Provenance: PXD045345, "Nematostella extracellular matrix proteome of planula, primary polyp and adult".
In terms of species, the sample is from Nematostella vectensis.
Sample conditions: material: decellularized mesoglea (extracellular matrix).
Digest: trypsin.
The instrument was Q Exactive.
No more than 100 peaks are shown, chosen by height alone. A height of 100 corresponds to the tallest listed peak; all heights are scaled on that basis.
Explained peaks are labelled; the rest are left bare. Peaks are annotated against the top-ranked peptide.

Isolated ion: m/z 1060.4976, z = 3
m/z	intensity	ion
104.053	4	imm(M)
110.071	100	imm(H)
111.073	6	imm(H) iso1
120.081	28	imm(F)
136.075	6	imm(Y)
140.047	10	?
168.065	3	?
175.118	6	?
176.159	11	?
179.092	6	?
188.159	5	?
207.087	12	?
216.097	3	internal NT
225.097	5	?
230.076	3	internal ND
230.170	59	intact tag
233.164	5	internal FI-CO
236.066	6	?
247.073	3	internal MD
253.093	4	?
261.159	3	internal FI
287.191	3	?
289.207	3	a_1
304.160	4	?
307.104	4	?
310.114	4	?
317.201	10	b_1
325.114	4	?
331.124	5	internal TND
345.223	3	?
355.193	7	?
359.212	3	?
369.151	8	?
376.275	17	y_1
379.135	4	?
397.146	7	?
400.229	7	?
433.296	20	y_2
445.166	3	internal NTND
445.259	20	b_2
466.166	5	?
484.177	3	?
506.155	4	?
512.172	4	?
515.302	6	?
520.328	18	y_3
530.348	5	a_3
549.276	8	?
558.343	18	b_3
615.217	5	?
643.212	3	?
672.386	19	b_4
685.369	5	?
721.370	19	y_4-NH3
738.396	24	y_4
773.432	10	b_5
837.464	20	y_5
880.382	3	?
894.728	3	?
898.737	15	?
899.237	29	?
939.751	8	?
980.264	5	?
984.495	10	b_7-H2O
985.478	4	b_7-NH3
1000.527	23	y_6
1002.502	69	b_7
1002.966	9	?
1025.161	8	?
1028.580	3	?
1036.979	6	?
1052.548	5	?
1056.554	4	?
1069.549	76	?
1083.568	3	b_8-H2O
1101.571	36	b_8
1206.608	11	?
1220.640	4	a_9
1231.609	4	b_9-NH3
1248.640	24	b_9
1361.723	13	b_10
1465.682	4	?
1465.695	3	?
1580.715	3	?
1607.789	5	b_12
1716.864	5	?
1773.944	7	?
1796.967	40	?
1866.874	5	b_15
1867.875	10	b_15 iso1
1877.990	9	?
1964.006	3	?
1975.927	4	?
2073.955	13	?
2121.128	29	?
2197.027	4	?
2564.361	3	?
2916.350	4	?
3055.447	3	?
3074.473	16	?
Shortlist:
1) [+229.1629]-SQLNTNDVFIMDSGDH[+15.9949]C[+57.0215]YVW[+31.9898]SGK[+229.1629] (confidence 80%)
2) [+229.1629]-SQLNTNDVFIM[+15.9949]DSGDHC[+57.0215]YVW[+31.9898]SGK[+229.1629] (confidence 10%)
Protein's organism: Nematostella vectensis
Measured neutral mass: 3178.471 Da